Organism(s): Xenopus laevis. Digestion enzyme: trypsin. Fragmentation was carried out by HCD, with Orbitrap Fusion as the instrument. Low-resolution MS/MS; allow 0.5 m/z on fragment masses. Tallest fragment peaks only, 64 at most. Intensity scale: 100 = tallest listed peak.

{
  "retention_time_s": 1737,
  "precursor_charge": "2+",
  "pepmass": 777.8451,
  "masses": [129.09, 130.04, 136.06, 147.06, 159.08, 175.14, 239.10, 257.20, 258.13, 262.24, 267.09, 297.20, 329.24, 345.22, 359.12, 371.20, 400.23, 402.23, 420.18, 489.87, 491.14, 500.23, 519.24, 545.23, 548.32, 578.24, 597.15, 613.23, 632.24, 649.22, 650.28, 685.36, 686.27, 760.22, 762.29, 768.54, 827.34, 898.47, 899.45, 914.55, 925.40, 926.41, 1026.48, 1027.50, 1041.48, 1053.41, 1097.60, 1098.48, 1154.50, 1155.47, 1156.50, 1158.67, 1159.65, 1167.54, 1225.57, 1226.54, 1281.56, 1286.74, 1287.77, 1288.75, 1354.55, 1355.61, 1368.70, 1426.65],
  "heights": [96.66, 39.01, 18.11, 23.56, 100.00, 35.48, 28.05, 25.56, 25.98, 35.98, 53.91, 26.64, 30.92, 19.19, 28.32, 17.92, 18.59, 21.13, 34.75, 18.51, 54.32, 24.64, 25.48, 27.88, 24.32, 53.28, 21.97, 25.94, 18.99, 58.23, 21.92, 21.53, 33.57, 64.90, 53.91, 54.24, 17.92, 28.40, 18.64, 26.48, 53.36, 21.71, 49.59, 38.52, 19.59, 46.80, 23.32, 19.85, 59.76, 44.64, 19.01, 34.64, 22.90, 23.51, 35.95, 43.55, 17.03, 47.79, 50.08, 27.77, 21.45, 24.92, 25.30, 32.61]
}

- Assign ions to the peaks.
  y1 147.06 | y2 262.24 | y5 491.14 | y6 578.24 | y7 649.22 | y8 762.29 | y9 925.40 | y11 1053.41 | y12 1167.54 | y13 1281.56 | y14 1368.70 | y1-H2O 129.09 | y3-H2O 359.12 | y10-H2O^2 489.87 | b3-NH3 371.20 | b6-NH3 613.23 | y7-NH3 or y13-H2O^2 632.24 | prec-H2O^2 768.54 | Y immonium 136.06 | y7 M+1 650.28 | y9 M+1 926.41

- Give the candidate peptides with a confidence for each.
  #1 WSNNGAYLASGGDDK - 0.99